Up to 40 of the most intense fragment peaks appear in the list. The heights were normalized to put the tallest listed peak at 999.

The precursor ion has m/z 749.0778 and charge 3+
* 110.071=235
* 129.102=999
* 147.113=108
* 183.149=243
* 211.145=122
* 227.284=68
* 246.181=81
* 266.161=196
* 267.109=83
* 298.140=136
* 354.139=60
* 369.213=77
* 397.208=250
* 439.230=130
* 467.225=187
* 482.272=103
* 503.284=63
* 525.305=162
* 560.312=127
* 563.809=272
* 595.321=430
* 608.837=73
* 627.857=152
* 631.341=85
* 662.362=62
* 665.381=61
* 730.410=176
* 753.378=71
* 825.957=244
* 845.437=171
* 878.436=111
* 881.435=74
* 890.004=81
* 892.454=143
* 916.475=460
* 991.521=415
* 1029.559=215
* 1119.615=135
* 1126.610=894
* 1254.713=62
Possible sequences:
1. ISEHKPEAVKPLADVQEQVK: 0.99
Modifications: none
Chemical formula: C99H165N27O32
Monoisotopic mass: 2244.2114 Da
Precursor error: +0.1 ppm
Intensity explained: 93%
Bond coverage: 13 of 19
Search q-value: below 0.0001
Observed mass: 2244.212 Da
Residues the ladder does not order: I1-H4, P6-A8, E17-Q18
What each peak is: 110.07 is H immonium | 129.10 is y1-H2O+ | 147.11 is y1+ | 183.15 is internal-PL-CO | 211.15 is internal-PL | 246.18 is y2+ | 266.16 is internal-HK | 267.11 is internal-EH | 298.14 is internal-PEA | 354.14 is internal-SEH | 397.21 is internal-PEAV | 439.23 is a4+ | 467.23 is b4+ | 503.28 is y4+ | 525.31 is internal-PEAVK | 560.31 is b10++ | 563.81 is y10++ | 595.32 is b5+ | 608.84 is b11++ | 627.86 is y11++ | 631.34 is y5+ | 665.38 is b12++ | 730.41 is y6+ | 825.96 is y15++ | 845.44 is y7+ | 890.00 is y16++ | 892.45 is b8+ | 916.48 is y8+ | 991.52 is b9+ | 1029.56 is y9+ | 1119.62 is b10+ | 1126.61 is y10+ | 1254.71 is y11+

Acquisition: For digestion, trypsin was used. The fragments were produced by HCD.